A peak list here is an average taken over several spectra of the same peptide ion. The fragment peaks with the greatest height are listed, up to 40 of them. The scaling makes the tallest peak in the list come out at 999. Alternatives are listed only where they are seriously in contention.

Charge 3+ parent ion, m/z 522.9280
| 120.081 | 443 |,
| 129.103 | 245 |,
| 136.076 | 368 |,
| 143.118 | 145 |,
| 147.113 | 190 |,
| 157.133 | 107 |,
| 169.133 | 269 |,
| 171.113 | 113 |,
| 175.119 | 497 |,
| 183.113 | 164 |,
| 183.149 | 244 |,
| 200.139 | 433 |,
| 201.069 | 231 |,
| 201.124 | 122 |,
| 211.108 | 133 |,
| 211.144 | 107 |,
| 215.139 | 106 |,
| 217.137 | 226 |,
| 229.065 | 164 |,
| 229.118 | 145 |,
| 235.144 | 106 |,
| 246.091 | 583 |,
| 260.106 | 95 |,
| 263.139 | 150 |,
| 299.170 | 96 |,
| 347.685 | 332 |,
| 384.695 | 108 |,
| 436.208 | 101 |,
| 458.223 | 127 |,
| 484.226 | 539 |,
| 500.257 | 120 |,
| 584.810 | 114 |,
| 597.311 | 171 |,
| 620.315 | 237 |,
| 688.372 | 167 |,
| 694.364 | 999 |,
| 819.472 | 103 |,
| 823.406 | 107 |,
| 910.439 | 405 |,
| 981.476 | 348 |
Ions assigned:
  143.118 internal IG-CO
  171.113 internal IG
  175.119 y1
  183.149 internal PI-CO
  211.144 internal PI
  229.065 b2-NH3
  246.091 b2
  299.170 internal NLA
  347.685 y6++
  484.226 y4
  597.311 y5
  694.364 y6
  823.406 y7
  910.439 y8
  981.476 y9
Sequence: MNINLASEPIGHDR (99%)
Modified residues: none; Explained intensity: 51%; Bonds covered: 8 of 13; Taxon: Escherichia coli; Order not shown by the fragments: M1-N2, I3-L5, G11-D13

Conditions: This one is from Escherichia coli. Fragmentation was done with HCD.